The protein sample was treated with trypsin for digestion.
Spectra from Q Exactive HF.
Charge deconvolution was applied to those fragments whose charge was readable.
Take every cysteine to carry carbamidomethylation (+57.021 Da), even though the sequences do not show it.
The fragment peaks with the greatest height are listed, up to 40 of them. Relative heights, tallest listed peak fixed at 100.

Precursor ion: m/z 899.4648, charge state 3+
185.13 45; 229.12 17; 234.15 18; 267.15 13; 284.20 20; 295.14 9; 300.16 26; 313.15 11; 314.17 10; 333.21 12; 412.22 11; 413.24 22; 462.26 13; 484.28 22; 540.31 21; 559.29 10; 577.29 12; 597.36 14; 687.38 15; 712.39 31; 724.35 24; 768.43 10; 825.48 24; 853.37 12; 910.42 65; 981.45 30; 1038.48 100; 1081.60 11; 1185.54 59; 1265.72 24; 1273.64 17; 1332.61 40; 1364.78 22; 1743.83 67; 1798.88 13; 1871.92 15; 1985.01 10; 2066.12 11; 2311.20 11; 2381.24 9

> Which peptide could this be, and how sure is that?
ALVEALDLKPGSAVFFGAGEFDEVSK, probability 99%

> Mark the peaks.
b2 (185.13), int(VE) (229.12), y2 (234.15), int(FF-28) (267.15), b3 (284.20), int(FF) (295.14), int(VEA) (300.16), int(PGSA) (313.15), int(EAL) (314.17), y3 (333.21), int(PGSAV) (412.22), b4 (413.24), y4 (462.26), b5 (484.28), int(PGSAVF) (559.29), y5 (577.29), b6 (597.36), b7 (712.39), y6 (724.35), b8 (825.48), y8 (910.42), y9 (981.45), y10 (1038.48), y11 (1185.54), b13 (1265.72), y12 (1332.61), b14 (1364.78), y17 (1743.83), y18 (1871.92), y19 (1985.01)

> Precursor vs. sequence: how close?
The error is -0.7 ppm, given a calculated m/z of 899.4654.